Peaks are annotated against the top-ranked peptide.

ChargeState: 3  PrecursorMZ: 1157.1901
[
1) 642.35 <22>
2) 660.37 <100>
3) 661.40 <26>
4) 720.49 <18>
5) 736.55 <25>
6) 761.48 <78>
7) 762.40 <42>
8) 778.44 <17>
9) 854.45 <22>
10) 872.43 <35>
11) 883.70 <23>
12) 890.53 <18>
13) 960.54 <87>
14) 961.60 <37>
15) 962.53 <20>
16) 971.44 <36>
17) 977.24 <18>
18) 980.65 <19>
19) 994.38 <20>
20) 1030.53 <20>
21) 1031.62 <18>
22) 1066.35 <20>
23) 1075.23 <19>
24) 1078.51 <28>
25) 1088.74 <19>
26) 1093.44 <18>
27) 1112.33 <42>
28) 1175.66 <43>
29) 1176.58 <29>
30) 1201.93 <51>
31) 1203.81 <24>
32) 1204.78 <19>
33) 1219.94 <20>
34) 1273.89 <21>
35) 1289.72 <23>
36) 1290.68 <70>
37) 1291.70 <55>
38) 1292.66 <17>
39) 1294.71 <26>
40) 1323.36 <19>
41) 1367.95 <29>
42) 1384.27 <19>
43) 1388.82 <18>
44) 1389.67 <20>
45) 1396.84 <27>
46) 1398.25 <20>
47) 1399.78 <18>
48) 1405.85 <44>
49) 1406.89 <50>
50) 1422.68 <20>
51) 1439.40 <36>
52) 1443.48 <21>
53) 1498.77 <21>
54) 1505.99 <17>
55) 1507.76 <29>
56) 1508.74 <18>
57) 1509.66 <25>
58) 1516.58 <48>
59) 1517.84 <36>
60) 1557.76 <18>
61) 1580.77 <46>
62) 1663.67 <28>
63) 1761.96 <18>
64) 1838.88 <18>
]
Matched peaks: 660.37 (y_5), 761.48 (y_6), 960.54 (y_8), 1088.74 (y_9), 1175.66 (y_10), 1289.72 (y_11), 1507.76 (y_13), 1838.88 (y_16), 977.24 (y_17++), 1219.94 (y_21++), 736.55 (b_6), 1030.53 (b_8), 1290.68 (b_22++), 642.35 (y_5-H2O), 1498.77 (b_12-H2O), 661.40 (y_5 isotope), 762.40 (y_6 isotope), 961.60 (y_8 isotope), 1176.58 (y_10 isotope), 1508.74 (y_13 isotope)
First choice: FYKPTVFFGNWENEN[Deamidated]SSMNSQAQTPTWEK at M+1 (0.35) or FYKPTVFFGNWEN[Deamidated]ENSSMNSQAQTPTWEK at M+1 (0.30) or FYKPTVFFGNWENENSSMN[Deamidated]SQAQ[Deamidated]TPTWEK (0.10)

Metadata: The study covers Mesomycoplasma hyopneumoniae 232 and Mycoplasma feriruminatoris. The sample: strain: 232; material: cells; medium: Hayflick medium without glucose with 0.5% sodium pyruvate; time: 48 h growth. The digesting enzyme was trypsin. Acquisition details: instrument LTQ Orbitrap Velos, fragmentation CID. Expect fragment mass errors of up to 0.5 m/z.